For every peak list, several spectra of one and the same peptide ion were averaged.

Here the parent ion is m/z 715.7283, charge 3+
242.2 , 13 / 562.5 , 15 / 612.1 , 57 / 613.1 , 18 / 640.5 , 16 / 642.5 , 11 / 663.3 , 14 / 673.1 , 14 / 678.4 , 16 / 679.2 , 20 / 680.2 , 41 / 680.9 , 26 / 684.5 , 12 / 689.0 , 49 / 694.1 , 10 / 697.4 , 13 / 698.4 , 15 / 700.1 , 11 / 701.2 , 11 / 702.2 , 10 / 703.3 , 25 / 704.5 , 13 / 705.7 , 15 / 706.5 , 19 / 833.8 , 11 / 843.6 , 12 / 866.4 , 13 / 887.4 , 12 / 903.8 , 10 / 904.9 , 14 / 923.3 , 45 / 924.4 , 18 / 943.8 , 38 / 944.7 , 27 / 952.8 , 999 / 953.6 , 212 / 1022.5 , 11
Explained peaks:
- y(6), 703.3
- y(8) +GY, 923.3
- y(17)++, 952.8
- b(11)++, 612.1
- y(8) iso1, 924.4
Top candidate: IKPTRPLGLFVGYENSPEK, 0.90
Molecular formula: C99H157N25O28
Monoisotopic mass: 2144.1630 Da
Backbone bonds with an ion: 3 of 18
Order taken from the database: I1-K2, P3-V11, G12-Y13, E14-K19

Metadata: Sample source (organism): Rattus norvegicus. Fragmentation type: CID. Low-resolution MS/MS; allow 0.5 m/z on fragment masses.